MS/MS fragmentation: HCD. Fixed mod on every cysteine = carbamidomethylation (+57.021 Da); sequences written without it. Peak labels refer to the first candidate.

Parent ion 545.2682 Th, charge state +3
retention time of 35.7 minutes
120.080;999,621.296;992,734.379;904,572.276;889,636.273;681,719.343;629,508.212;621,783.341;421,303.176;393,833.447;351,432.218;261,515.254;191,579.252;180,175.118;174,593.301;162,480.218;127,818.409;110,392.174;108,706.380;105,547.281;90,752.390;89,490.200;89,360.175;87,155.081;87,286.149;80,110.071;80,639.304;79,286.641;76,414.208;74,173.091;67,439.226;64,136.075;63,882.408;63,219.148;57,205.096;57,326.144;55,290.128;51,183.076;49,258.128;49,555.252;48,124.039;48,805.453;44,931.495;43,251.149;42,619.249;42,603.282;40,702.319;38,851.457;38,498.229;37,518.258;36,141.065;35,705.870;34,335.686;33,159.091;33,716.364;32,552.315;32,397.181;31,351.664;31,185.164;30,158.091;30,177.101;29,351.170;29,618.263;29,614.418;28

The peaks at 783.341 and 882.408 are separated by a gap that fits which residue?
gap=99.067; residue=valine (V); residue mass=99.068

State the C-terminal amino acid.
R, arginine.

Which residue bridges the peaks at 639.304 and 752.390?
The difference is 113.086, which corresponds to leucine or isoleucine (L/I), residue mass 113.084.

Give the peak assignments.
  175.12 y1
  303.18 y2
  432.22 y3
  579.25 y4
  290.13 y4(2+)
  636.27 y5
  783.34 y6
  392.17 y6(2+)
  882.41 y7
  639.30 b6
  752.39 b7
  851.46 b8
  158.09 y1-17
  286.15 y2-17
  414.21 y3-18
  515.25 y4-64
  258.13 y4-64(2+)
  572.28 y5-64
  618.26 y5-18
  619.25 y5-17
  719.34 y6-64
  360.18 y6-64(2+)
  818.41 y7-64
  931.50 y8-64
  183.08 b2-18
  508.21 b5-18
  621.30 b6-18
  734.38 b7-18
  833.45 b8-18
  173.09 a2
  177.10 int(FG-28)
  205.10 int(FG)
  251.15 int(HL)
  326.14 int(STH)
  397.18 int(ASTH)
  439.23 int(STHL)
  110.07 Imm-H
  120.08 Imm-F

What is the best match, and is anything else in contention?
EASTHLLVFGM[Oxidation]EQR (high)

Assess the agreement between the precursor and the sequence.
The theoretical value, m/z 545.2716, yields a relative error of -6.2 ppm.